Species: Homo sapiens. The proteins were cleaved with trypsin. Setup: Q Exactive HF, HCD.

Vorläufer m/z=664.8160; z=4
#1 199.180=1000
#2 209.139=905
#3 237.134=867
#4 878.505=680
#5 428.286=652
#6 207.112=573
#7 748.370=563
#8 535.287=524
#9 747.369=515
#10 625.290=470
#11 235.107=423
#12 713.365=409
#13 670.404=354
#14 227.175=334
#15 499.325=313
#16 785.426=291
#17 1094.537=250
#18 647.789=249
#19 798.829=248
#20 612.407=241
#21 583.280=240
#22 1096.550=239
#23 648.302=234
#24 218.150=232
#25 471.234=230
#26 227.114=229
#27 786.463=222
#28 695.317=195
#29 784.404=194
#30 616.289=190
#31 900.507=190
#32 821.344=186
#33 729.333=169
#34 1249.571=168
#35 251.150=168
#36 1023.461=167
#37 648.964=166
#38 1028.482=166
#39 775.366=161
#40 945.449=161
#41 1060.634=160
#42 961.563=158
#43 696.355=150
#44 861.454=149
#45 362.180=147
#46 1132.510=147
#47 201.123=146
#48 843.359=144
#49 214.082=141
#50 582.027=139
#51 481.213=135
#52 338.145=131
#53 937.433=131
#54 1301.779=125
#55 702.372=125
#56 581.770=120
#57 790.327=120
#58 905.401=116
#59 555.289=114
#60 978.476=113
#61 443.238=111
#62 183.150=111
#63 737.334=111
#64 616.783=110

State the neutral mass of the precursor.
2655.235 Da, from (m/z − 1.00728) × 4.

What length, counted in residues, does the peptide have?
A total of 23 residues.

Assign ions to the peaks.
m/z 207.11: a2
m/z 227.11: y2
m/z 235.11: b2
m/z 338.15: y3-NH3
m/z 443.24: a4
m/z 471.23: b4
m/z 555.29: y5
m/z 583.28: b10(2+)
m/z 616.29: y16(3+)
m/z 616.78: y11-NH3(2+)
m/z 625.29: y11(2+)
m/z 647.79: b11(2+)
m/z 695.32: int(PMSHEL)
m/z 713.37: b6
m/z 729.33: y19(3+)
m/z 784.40: y7
m/z 978.48: y9
m/z 1028.48: b9
m/z 1249.57: y11

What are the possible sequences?
SFVHLEPMSHELPC(+71.04)GHTQTVQAH (almost certain, 99%)

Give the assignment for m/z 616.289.
What appears at m/z 616.289 is y16(3+), namely the last 16 residues (MSHELPCGHTQTVQAH), charge 3+.